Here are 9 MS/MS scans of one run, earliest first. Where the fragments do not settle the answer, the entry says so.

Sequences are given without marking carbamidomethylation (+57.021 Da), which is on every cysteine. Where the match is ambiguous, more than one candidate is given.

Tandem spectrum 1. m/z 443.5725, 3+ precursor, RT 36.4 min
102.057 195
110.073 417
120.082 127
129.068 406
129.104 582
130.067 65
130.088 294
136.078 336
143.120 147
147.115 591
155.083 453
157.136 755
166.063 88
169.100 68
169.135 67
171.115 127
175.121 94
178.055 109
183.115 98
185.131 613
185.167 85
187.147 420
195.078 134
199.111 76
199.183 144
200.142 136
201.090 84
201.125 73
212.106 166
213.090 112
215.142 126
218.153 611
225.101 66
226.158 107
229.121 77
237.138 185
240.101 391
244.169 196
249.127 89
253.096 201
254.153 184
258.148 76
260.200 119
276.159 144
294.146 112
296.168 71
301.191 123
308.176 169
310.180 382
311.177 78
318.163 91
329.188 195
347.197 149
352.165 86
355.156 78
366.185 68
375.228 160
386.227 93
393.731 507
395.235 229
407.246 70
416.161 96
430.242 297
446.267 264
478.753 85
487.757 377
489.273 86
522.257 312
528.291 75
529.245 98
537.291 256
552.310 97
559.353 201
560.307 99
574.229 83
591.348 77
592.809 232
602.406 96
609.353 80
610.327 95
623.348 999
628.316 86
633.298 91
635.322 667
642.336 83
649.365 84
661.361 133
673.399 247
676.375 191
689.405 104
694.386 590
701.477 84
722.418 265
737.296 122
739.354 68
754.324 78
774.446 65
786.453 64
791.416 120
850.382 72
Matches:
#1 GLHVTTPTPDYK (confidence 99%)
Molecular formula: C60H93N15O19 | Neutral mass: 1327.696 Da
Fragment ions: imm(H) 110.073 | y1-H2O 129.104 | y1-NH3 130.088 | imm(Y) 136.078 | a2 143.120 | y1 147.115 | b2 171.115 | b6-H2O²⁺ 296.168 | b3 308.176 | y2 310.180 | b4 407.246 | y4 522.257

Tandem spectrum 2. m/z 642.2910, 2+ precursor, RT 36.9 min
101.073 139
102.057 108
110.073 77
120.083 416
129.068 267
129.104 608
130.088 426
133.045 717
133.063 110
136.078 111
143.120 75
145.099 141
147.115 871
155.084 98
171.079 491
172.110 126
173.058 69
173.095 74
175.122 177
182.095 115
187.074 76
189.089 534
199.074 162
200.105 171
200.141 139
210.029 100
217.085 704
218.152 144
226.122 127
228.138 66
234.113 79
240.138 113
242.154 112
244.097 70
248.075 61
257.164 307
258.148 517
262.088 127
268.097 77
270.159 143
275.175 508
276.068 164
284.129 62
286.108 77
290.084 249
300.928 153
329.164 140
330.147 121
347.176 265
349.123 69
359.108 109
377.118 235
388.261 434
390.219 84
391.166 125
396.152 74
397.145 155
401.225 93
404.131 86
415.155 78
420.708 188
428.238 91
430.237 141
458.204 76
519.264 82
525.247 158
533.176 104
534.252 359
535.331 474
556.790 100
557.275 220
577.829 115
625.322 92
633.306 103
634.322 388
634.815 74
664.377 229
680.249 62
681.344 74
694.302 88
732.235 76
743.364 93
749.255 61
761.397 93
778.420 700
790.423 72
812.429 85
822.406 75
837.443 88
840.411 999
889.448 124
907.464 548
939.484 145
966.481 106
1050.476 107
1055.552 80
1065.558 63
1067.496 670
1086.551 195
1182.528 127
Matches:
#1 TDCENEFLQK (confidence 99%)
Molecular formula: C53H82N14O21S | Protein: Bacteriocin immunity protein (CKN69_01045, A0A7Z8G5J1) | Neutral mass: 1282.567 Da
Fragment ions: imm(Q) 101.073 | imm(E) 102.057 | imm(F) 120.083 | y1-H2O 129.104 | y1-NH3 130.088 | imm(C(cam)) 133.045 | y1 147.115 | a2 189.089 | b2-H2O 199.074 | b2 217.085 | internal LQ 242.154 | internal EN 244.097 | internal DC-CO 248.075 | y2-H2O 257.164 | y2-NH3 258.148 | internal CE-CO 262.088 | y2 275.175 | internal DC 276.068 | internal CE 290.084 | a3 349.123 | b3-H2O 359.108 | b3 377.118 | y3 388.261 | internal NEF 391.166 | internal CEN 404.131 | y8-H2O²⁺ 525.247 | internal CENE 533.176 | y8²⁺ 534.252 | y4 535.331 | y5 664.377 | b6 749.255 | y6-NH3 761.397 | y6 778.420 | y7-H2O 889.448 | y7 907.464 | y8-NH3 1050.476 | y8 1067.496 | y9 1182.528

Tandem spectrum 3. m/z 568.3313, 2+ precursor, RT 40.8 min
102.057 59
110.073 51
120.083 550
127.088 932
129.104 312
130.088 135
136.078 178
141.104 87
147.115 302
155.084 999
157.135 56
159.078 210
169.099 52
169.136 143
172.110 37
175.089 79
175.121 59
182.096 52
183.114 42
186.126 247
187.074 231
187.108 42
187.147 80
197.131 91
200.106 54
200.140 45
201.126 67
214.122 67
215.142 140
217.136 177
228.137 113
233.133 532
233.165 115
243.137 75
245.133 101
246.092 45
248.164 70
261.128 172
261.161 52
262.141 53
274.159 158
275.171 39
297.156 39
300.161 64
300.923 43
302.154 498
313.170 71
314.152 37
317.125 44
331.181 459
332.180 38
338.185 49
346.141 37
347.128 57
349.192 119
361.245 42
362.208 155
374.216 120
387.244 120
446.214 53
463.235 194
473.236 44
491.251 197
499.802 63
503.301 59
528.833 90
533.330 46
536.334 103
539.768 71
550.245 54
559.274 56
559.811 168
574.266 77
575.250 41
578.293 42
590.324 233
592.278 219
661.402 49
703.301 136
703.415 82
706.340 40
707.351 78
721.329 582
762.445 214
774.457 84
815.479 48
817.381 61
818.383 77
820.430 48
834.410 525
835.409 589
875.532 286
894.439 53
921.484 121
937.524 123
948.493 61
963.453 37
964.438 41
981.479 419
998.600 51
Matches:
#1 M[Oxidation]ILTQTALTK (confidence 90%)
Molecular formula: C49H90N12O16S | Neutral mass: 1134.648 Da
Fragment ions: y1-H2O 129.104 | y1-NH3 130.088 | y1 147.115 | b2-CH4SO 197.131 | a2 233.133 | y2 248.164 | b2 261.128 | y3 361.245 | b3 374.216 | y5 533.330 | precursor-CH4SO²⁺ 536.334 | precursor-NH3²⁺ 559.811 | y6 661.402 | y7 762.445 | y8 875.532
Likely interfering peptide: DAINMVESGAK [z=2] - b2 187.074 | b3 300.161 | y4 362.208 | y5 491.251 | y6 590.324 | y8 835.409 | y9 948.493

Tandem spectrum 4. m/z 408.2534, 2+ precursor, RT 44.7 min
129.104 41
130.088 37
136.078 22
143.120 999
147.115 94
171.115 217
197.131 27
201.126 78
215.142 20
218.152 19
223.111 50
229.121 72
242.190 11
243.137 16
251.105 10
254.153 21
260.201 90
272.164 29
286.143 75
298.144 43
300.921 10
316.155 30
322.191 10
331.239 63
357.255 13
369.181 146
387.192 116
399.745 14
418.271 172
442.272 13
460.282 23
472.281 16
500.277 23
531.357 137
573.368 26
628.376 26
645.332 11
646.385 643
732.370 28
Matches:
#1 ELLELAK (confidence 75%)
#2 ELIELAK (confidence 10%)
I/L variants: identical fragment masses.
Neutral mass: 814.492 Da
Fragment ions (top candidate): y1-H2O 129.104 | y1-NH3 130.088 | y1 147.115 | y2-NH3 201.126 | a2 215.142 | y2 218.152 | b2 243.137 | y3 331.239 | y4-H2O 442.272 | y4 460.282 | y5 573.368

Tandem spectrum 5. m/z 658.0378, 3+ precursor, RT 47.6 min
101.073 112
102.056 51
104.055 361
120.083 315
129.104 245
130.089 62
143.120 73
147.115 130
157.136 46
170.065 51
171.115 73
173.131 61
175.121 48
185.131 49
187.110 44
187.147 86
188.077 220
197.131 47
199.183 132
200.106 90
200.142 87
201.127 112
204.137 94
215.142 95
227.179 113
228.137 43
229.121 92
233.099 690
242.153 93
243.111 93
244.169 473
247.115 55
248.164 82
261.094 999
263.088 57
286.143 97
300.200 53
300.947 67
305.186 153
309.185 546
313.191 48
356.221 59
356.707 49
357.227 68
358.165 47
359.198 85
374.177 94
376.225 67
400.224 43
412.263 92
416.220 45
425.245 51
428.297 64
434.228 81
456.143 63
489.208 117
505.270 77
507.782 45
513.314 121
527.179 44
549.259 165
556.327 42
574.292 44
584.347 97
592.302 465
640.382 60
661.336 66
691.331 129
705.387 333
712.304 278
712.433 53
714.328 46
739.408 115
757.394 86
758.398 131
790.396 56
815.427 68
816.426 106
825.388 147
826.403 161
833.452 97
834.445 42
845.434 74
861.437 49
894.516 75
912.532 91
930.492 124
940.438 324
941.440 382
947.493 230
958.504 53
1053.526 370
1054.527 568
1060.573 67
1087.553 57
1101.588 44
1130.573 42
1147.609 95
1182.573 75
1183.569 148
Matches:
#1 AKEALAQLSLNQLSEQTK (confidence 99%)
Molecular formula: C84H146N24O30 | Neutral mass: 1971.092 Da
Fragment ions: imm(Q) 101.073 | imm(E) 102.056 | y1-H2O 129.104 | y1-NH3 130.089 | y1 147.115 | b2 200.142 | y2 248.164 | b7²⁺ 356.707 | y3-NH3 359.198 | y3 376.225 | b4 400.224 | y4 505.270 | b5 513.314 | y5-H2O 574.292 | b6 584.347 | y5 592.302 | y6 705.387 | y7-H2O 815.427 | y7-NH3 816.426 | y7 833.452 | b9-H2O 894.516 | b9 912.532 | y8 947.493 | y9 1060.573 | y10-NH3 1130.573 | y10 1147.609
Likely interfering peptide: MELDLYDETGK [z=2] - y2 204.137 | b2 261.094 | y3 305.186 | b3 374.177 | y4 434.228 | b4 489.208 | y5 549.259 | y8 940.438 | y9 1053.526 | y10 1182.573

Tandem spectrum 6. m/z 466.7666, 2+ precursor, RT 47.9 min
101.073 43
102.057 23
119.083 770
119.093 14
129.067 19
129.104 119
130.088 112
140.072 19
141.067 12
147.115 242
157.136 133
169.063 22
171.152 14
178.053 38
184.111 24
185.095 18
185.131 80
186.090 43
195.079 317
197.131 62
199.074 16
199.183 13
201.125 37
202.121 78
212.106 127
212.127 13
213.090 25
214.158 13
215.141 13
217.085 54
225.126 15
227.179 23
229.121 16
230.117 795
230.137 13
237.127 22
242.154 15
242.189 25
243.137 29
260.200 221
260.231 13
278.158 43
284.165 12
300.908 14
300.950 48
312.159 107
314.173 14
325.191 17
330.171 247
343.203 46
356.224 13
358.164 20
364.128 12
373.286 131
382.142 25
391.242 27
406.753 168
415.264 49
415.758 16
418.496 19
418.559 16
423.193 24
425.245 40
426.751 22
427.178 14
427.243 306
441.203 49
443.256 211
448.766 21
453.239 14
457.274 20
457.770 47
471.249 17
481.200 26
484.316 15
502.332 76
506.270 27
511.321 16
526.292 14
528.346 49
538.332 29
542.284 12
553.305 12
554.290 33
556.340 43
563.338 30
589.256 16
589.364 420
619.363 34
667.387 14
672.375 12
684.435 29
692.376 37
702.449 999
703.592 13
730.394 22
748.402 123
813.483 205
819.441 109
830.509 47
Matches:
#1 LAEIDLMK (confidence 90%)
Molecular formula: C41H73N9O13S | Protein: DNA replication and repair protein RecF (recF, A0A2R8A4S7) | Neutral mass: 931.519 Da
Fragment ions: imm(E) 102.057 | y1-H2O 129.104 | y1-NH3 130.088 | y1 147.115 | a2 157.136 | b2 185.131 | y2 278.158 | b3 314.173 | y3 391.242 | y4 506.270 | b5 542.284 | y5 619.363 | y6-H2O 730.394 | y6 748.402 | y7 819.441
Likely interfering peptide: TQLSELLK [z=2] - b2 230.117 | y2 260.200 | b3 343.203 | y3 373.286 | y4 502.332 | y5 589.364 | y6 702.449 | y7 830.509

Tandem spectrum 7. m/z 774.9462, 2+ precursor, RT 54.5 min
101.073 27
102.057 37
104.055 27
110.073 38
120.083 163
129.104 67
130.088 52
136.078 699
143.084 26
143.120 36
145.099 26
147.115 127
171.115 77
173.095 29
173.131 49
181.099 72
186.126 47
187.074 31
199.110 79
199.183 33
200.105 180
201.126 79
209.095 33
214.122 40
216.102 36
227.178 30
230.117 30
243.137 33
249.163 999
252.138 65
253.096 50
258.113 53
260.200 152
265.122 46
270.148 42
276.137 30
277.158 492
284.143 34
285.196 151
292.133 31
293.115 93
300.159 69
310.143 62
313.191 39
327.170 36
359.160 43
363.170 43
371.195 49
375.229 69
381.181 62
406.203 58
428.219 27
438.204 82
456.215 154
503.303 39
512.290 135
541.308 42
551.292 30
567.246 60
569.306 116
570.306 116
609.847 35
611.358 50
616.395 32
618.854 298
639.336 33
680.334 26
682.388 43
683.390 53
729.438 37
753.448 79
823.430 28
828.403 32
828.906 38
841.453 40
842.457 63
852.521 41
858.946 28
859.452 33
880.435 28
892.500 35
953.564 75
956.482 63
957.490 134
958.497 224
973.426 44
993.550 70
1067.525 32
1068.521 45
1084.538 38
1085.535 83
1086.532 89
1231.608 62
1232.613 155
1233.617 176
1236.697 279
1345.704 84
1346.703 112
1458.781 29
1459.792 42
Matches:
#1 AAGLPWTVHLTLNR (confidence 90%)
Molecular formula: C71H113N21O18 | Neutral mass: 1547.878 Da
Fragment ions: imm(H) 110.073 | b2 143.084 | b3 200.105 | a4 285.196 | b4 313.191 | y4 503.303 | y10-H2O²⁺ 609.847 | y10²⁺ 618.854 | y6 753.448 | y7 852.521 | y8 953.564 | y10 1236.697
Likely interfering peptide: LYEPTAGEIIFQDTEVHDIK [z=3] - y1 147.115 | y2 260.200 | b2 277.158 | y3 375.229 | b3 406.203 | y4 512.290 | y5 611.358 | y7 841.453 | y8 956.482 | y9 1084.538 | y10 1231.608

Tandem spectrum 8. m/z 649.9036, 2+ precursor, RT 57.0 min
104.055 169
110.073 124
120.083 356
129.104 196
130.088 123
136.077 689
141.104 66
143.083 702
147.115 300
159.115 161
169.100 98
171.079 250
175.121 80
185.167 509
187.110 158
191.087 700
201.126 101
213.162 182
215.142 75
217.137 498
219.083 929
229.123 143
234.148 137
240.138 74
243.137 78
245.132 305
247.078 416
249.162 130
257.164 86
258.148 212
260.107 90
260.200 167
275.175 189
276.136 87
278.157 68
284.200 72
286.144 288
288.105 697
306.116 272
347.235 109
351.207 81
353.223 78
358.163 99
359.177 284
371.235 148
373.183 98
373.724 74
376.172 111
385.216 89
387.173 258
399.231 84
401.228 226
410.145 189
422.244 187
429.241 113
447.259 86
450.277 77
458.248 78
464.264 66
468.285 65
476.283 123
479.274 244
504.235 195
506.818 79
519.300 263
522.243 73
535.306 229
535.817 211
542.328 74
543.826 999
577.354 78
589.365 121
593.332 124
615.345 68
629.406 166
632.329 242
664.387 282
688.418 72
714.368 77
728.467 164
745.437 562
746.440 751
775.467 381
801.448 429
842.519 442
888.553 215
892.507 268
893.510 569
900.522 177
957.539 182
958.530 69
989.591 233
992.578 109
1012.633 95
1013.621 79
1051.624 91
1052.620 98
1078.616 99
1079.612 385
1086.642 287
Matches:
#1 LVPFNVNAAILK (confidence 99%)
Molecular formula: C62H103N15O15 | Protein: 3'-5' exonuclease DinG (dinG, A0A7Z8CY97) | Neutral mass: 1297.793 Da
Fragment ions: imm(F) 120.083 | y1-H2O 129.104 | y1-NH3 130.088 | y1 147.115 | a2 185.167 | b2 213.162 | y2 260.200 | y10²⁺ 543.826 | y6 629.406 | y8 842.519 | y9 989.591 | y10 1086.642

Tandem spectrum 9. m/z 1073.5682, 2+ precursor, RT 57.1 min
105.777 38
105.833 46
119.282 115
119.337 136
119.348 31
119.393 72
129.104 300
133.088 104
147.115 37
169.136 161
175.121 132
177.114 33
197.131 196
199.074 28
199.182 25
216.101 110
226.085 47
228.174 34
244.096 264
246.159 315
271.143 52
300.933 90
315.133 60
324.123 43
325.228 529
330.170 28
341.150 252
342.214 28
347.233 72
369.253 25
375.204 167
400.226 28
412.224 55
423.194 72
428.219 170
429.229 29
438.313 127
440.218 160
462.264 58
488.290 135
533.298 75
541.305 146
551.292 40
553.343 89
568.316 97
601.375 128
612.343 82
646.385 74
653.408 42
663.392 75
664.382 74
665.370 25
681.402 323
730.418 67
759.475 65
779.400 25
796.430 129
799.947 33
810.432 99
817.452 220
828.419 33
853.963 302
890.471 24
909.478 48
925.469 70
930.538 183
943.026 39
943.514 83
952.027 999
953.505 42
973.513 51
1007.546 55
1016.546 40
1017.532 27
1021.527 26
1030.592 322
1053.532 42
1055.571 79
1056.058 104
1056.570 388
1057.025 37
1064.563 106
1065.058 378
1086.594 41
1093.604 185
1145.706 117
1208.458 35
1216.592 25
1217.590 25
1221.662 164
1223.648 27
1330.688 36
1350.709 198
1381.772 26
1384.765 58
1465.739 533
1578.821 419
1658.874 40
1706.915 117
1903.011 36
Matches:
#1 NEPVKIDEQYLSEIIEAR (confidence 99%)
Molecular formula: C94H152N24O33 | Protein: Cell division protein FtsA (ftsA, A0AAW8RCV2) | Neutral mass: 2145.122 Da
Fragment ions: internal PV-CO 169.136 | y1 175.121 | internal PV 197.131 | a2 216.101 | b2-H2O 226.085 | internal VK 228.174 | b2 244.096 | y2 246.159 | b3-NH3 324.123 | internal PVK 325.228 | internal LSE 330.170 | b3 341.150 | y3 375.204 | a4 412.224 | b4-NH3 423.194 | internal PVKI 438.313 | b4 440.218 | y4 488.290 | b5-NH3 551.292 | internal PVKID 553.343 | b5 568.316 | y5 601.375 | a6 653.408 | b6-H2O 663.392 | b6 681.402 | y6 730.418 | b7-NH3 779.400 | b7 796.430 | y7 817.452 | y14²⁺ 853.963 | b8 925.469 | y8 930.538 | y16-H2O²⁺ 943.026 | y16-NH3²⁺ 943.514 | y16²⁺ 952.027 | y17-H2O²⁺ 1007.546 | y17²⁺ 1016.546 | b9 1053.532 | precursor-H2O²⁺ 1064.563 | precursor-NH3²⁺ 1065.058 | y9 1093.604 | b10 1216.592 | b10 M+1 1217.590 | y10 1221.662 | y11 1350.709 | y12 1465.739 | y13 1578.821 | y14 1706.915

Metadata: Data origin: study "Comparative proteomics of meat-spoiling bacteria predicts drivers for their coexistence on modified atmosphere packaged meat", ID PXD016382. Protein digestion was performed with trypsin. Acquisition details: instrument Q Exactive HF-X, fragmentation HCD.